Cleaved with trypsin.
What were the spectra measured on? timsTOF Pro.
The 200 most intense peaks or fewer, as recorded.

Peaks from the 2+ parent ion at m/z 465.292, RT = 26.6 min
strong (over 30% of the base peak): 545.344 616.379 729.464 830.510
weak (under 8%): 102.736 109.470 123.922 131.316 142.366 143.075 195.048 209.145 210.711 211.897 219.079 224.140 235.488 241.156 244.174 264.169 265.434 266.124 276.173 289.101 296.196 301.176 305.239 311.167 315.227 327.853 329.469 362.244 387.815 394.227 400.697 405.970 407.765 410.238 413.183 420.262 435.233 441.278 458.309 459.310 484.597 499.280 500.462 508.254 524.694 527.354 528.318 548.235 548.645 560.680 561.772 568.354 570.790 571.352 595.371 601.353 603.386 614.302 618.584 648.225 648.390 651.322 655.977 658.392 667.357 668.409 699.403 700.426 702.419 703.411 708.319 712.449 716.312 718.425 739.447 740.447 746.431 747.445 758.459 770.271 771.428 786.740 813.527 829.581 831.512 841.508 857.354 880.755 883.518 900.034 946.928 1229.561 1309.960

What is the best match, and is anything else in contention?
VTLASGLLR [99%]

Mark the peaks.
729.464 = y7 | 830.510 = y8 | 545.344 = y5 | 616.379 = y6 | 458.309 = y4 | 831.512 = y8 13C | 296.196 = b3-H2O | 441.278 = y4-NH3 | 264.169 = y5-H2O++ | 459.310 = y4 13C | 528.318 = y5-NH3

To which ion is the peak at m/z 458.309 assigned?
The peak at m/z 458.309 is the ion y4, which here means the last 4 residues (GLLR), charge 1+.

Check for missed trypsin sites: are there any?
Count: 0.

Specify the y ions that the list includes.
y4, y5, y6, y7 and y8.